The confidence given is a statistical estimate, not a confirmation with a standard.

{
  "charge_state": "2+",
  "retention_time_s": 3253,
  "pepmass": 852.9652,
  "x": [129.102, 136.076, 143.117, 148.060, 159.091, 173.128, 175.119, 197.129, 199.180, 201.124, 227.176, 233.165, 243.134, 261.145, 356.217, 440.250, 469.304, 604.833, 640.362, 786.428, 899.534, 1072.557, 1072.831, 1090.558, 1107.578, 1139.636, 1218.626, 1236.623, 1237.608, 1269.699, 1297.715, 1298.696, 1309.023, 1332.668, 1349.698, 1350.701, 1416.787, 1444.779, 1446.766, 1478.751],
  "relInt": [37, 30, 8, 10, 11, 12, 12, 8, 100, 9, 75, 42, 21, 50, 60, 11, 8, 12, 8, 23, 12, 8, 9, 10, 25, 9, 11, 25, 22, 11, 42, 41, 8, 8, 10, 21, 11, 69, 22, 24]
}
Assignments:
* 148.060 = y1+ +E
* 261.145 = y2+ +I
* 1107.578 = y10+
* 1236.623 = y11+ +E
* 1349.698 = y12+ +I
* 1478.751 = y13+ +E
* 227.176 = b2+ +II
* 356.217 = b3+ +E
* 469.304 = b4+ +I
* 1139.636 = b10+
* 1297.715 = b12+ +SA
* 1444.779 = b13+ +F
* 243.134 = y2-H2O+
* 1090.558 = y10-NH3+
* 1332.668 = y12-NH3+
* 604.833 = b11-H2O++
* 199.180 = a2+
* 1416.787 = a13+
Peptide call: IIEIEGNRLTSAFIE
Match probability: 99%
Close rivals: n/a
Molecular formula: C76H125N19O25
Monoisotopic mass: 1703.9094 Da
Mass error: +3.8 ppm
Matched intensity: 60%
Bond coverage: 8 of 14
Taxon: Homo sapiens
Cleavage: one end was not made by the enzyme
Residues the ladder does not order: G6-T10, S11-A12

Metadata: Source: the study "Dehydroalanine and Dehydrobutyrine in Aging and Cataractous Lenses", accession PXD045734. Species of origin: Homo sapiens. Sample details: material: lens fiber cells; extract: urea-insoluble fraction; lens region: cortex. The enzyme used for digestion was trypsin. The peptide ions were fragmented by HCD; the mass spectrometer was Q Exactive.